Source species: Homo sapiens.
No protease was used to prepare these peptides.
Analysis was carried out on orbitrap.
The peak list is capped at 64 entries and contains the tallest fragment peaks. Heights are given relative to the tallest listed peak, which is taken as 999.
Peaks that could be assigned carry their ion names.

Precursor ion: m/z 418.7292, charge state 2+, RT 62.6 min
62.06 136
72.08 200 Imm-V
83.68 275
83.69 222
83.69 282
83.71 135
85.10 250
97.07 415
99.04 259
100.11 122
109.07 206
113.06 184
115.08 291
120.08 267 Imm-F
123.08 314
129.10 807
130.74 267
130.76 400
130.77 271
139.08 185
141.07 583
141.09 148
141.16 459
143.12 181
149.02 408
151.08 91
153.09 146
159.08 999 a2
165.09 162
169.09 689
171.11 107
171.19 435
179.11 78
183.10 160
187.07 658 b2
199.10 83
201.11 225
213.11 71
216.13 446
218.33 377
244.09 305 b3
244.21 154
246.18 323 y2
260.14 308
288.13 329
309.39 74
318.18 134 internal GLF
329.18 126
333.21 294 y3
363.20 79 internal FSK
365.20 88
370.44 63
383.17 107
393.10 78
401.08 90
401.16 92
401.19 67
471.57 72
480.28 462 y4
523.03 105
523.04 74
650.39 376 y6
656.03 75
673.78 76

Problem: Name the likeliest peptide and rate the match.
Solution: {"GEGLFSKV": "98%"}